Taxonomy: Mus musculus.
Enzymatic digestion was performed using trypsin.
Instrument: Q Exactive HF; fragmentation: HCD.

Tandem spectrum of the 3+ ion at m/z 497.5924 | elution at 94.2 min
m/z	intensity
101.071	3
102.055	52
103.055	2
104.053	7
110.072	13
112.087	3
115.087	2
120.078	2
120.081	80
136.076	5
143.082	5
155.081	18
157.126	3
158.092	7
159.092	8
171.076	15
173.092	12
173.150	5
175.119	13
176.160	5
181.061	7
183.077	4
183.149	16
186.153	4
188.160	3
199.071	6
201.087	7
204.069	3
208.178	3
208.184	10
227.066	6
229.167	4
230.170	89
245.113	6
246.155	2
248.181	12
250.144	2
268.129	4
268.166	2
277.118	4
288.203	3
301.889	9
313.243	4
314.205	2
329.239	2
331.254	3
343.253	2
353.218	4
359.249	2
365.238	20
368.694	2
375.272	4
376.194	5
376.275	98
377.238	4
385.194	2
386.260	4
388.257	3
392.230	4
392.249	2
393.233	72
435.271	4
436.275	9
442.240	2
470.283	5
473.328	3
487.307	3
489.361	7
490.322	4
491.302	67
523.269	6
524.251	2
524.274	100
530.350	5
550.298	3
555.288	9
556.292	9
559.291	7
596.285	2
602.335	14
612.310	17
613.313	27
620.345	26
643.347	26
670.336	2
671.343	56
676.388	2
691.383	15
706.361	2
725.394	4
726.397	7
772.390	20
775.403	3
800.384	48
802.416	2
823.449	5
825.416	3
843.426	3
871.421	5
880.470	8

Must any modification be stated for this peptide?
Yes, it has a TMT 6/10/11-plex tag on the N-terminus and a TMT 6/10/11-plex tag on K8.

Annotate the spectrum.
- 376.275: y1
- 491.302: y2
- 246.155: y2^2+
- 620.345: y3
- 691.383: y4
- 393.233: b1
- 524.274: b2
- 671.343: b3
- 800.384: b4
- 871.421: b5
- 359.249: y1-NH3
- 602.335: y3-H2O
- 802.416: y5-H2O
- 365.238: a1
- 643.347: a3
- 772.390: a4
- 843.426: a5
- 173.092: EA-CO internal
- 183.077: EA-H2O internal
- 201.087: EA internal
- 277.118: FE internal
- 102.055: imm. E
- 104.053: imm. M
- 120.081: imm. F
- 136.076: imm. Y
- 230.170: whole tag

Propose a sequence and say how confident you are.
[+229.1629]-YMFEAEDK[+229.1629]
ID confidence: very strong
Other contenders: none